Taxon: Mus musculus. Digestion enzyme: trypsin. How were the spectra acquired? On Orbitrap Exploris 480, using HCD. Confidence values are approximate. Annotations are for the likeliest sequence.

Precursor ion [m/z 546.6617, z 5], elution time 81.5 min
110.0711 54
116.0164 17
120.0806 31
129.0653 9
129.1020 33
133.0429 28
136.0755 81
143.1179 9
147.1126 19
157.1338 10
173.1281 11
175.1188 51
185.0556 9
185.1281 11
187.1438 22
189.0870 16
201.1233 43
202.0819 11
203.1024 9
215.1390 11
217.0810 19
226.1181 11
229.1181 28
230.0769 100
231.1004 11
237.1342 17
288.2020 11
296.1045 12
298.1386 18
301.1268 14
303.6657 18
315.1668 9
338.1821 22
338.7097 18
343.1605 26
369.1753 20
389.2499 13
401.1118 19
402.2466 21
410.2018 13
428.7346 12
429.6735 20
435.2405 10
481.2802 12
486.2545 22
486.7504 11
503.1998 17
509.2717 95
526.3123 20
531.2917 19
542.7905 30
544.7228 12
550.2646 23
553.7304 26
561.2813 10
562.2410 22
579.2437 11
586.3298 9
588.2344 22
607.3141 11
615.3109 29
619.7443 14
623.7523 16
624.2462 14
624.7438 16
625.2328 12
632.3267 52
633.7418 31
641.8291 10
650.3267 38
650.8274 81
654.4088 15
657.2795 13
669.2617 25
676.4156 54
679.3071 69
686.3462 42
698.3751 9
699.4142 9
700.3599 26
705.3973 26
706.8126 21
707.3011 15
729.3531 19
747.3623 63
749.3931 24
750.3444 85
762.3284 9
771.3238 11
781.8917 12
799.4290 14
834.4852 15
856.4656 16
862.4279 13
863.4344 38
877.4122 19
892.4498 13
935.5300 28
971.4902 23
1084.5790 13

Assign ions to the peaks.
175.1188 y(1); 288.2020 y(2); 389.2499 y(3); 526.3123 y(4); 654.4088 y(5); 856.4656 y(7); 428.7346 y(7) 2+; 971.4902 y(8); 486.2545 y(8) 2+; 1084.5790 y(9); 542.7905 y(9) 2+; 607.3141 y(10) 2+; 650.8274 y(11) 2+; 700.3599 y(12) 2+; 781.8917 y(13) 2+; 877.4122 y(23) 3+; 237.1342 b(2); 338.1821 b(3); 435.2405 b(4); 650.3267 b(7); 749.3931 b(8); 641.8291 y(11)-H2O 2+; 561.2813 b(6)-H2O; 315.1668 int. SGAV; 343.1605 int. TPSG; 110.0711 imm(H); 133.0429 imm(C(cam)); 136.0755 imm(Y)

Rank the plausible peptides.
VHTPSGAVEEC(cam)YVSELDSDKHTIR
Reliability: confident
Lower-ranked matches: -

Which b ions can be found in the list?
b2, b3, b4, b7 and b8.

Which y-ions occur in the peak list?
y1, y2, y3, y4, y5, y7, y8, y9, y10, y11, y12, y13 and y23.

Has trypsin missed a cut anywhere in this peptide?
1 altogether: after K20.

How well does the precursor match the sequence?
-1.5 ppm, based on a calculated m/z of 546.6625.